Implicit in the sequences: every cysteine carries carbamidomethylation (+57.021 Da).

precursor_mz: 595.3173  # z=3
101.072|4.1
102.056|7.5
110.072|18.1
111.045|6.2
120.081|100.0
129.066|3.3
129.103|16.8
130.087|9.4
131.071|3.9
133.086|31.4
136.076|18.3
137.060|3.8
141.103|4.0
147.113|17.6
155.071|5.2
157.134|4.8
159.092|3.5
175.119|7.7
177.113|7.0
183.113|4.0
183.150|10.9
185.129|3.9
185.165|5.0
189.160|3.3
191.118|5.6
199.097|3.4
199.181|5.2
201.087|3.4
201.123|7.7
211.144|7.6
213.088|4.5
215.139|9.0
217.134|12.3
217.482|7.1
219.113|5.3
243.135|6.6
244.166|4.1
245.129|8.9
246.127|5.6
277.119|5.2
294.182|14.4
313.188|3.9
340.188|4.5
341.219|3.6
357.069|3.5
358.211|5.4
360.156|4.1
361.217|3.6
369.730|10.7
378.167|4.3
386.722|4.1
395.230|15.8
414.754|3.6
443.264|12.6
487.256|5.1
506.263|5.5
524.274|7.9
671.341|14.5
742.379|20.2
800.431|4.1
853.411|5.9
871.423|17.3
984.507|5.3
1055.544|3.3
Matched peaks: y1+ = 147.113 | y2+ = 294.182 | y3+ = 395.230 | y4+ = 524.274 | y5+ = 671.341 | y6+ = 742.379 | y7+ = 871.423 | y8+ = 984.507 | y9+ = 1055.544 | b2+ = 245.129 | b3+ = 358.211 | b4+ = 487.256 | b6+ = 800.431 | y1-H2O+ = 129.103 | y1-NH3+ = 130.087 | y4-H2O+ = 506.263 | y7-H2O+ = 853.411 | a2+ = 217.134 | int AL-CO = 157.134 | int PL-CO = 183.150 | int AL = 185.129 | int AF-CO = 191.118 | int EA = 201.087 | int PL = 211.144 | int LE-CO = 215.139 | int AF = 219.113 | int LE = 243.135 | int FE = 277.119 | int PLE = 340.188 | int FET-H2O = 360.156 | int FET = 378.167 | imm E = 102.056 | imm F = 120.081
Top hit: FPLEK[+114.0429]ALEAFETFK, probability 99%
Chemical formula: C85H126N18O24; Precursor error: +6.1 ppm; Cleavages seen: 12 of 13; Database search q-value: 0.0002; Protein match: Sorbitol dehydrogenase (SORD, Q00796); Organism: Homo sapiens; Neutral mass: 1782.930 Da

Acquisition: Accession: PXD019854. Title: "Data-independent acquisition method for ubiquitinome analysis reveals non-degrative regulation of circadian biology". The sample material stems from Homo sapiens. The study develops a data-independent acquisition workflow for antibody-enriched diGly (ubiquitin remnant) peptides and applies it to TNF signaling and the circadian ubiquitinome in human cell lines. Sample details: strain: U2OS; material: cells; treatment: MG132 (proteasome inhibitor); dose: 10 µM; time: 4 h; medium: DMEM with 10% fetal bovine serum; extract: diGly (K-ε-GG) antibody enrichment; fraction: pool P1. The digesting enzyme was trypsin. Data were collected with HCD fragmentation on Q Exactive.